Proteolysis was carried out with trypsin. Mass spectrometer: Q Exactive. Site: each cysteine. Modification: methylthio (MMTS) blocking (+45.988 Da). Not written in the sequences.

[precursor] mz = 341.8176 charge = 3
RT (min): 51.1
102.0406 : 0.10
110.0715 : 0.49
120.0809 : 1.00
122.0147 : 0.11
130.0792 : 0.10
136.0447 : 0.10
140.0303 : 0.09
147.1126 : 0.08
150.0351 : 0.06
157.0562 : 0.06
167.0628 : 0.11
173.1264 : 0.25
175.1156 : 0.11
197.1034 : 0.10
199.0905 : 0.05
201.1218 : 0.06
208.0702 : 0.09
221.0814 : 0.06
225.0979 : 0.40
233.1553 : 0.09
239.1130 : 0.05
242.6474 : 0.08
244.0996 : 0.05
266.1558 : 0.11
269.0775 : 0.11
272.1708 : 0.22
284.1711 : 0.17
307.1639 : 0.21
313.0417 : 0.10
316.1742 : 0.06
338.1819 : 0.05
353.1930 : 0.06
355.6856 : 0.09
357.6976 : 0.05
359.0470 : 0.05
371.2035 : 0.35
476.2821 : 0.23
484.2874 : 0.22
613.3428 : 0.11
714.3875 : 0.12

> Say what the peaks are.
120.0809 -> imm F | 110.0715 -> imm H | 225.0979 -> internal-SH | 371.2035 -> y3 | 173.1264 -> internal-LS-CO | 484.2874 -> y4 | 284.1711 -> y2 | 613.3428 -> y5-H2O | 197.1034 -> internal-SH-CO | 147.1126 -> y1 | 242.6474 -> y4 2+ | 201.1218 -> internal-LS | 353.1930 -> y3-H2O | 338.1819 -> internal-LSH

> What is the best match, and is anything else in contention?
NECFLSHK, probability 0.99

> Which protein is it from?
Albumin (ALB, P02769, Bos taurus), residues 123 to 130.

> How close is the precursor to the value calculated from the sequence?
Calculated m/z: 341.8177; error: -0.4 ppm.